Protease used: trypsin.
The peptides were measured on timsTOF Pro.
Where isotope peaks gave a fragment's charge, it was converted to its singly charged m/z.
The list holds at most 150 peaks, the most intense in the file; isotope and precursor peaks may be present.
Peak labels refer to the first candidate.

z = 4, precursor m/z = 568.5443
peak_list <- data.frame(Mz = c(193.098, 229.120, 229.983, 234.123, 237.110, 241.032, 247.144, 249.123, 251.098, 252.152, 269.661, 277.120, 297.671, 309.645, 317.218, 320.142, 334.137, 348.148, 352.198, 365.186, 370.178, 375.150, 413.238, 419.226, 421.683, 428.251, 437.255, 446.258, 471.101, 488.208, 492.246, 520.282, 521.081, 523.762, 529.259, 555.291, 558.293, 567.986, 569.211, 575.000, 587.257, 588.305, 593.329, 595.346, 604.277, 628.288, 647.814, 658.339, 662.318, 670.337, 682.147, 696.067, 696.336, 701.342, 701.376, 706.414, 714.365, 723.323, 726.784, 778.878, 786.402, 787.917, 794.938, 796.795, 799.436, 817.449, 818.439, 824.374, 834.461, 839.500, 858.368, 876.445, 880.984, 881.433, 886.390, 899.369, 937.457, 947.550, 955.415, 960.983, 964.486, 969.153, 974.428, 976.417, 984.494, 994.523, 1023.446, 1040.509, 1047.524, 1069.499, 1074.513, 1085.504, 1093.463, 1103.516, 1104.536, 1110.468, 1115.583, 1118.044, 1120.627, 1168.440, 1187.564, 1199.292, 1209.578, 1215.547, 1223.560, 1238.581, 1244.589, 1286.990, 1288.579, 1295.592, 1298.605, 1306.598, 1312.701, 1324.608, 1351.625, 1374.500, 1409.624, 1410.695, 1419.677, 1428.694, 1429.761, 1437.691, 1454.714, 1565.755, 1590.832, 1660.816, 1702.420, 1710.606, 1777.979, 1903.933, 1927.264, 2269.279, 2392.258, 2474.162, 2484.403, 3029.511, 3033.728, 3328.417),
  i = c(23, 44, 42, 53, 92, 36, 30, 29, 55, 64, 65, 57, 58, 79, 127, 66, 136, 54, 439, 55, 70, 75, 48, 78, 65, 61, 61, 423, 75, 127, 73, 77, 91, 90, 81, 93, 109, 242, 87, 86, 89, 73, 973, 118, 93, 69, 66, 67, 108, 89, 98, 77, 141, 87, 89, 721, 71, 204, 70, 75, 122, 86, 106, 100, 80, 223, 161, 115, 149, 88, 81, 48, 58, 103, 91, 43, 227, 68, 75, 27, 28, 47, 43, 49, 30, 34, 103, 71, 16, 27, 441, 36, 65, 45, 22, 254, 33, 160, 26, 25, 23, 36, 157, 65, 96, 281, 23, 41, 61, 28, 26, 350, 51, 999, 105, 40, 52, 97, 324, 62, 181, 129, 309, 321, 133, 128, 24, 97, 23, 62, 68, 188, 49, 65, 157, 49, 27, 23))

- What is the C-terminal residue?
  It is lysine (K).

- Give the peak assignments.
  317.218 y3, 446.258 y4, 593.329 y5, 706.414 y6, 834.461 y7, 947.550 y8, 876.445 y15++, 352.198 b3, 520.282 b5, 824.374 b8, 937.457 b9, 1074.513 b10, 1324.608 b12, 1437.691 b13, 1565.755 b14, 428.251 y4-H2O, 817.449 y7-NH3, 1429.761 y12-H2O, 787.917 y14-NH3++, 1306.598 b12-H2O, 1419.677 b13-H2O, 1660.816 b15-H2O, 249.123 internal FE-CO, 277.120 internal FE, 334.137 internal FEG, 492.246 internal YSLQ

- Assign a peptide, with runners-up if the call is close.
  TLHPAC(+57.02)SGLHYSLQLFEGLK
Certainty: high, 99%
Alternatives: none in contention

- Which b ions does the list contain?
  b3, b5, b8, b9, b10, b12, b13 and b14.

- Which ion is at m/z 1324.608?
  At m/z 1324.608: b12, corresponding to the first 12 residues (TLHPACSGLHYS), charge 1+.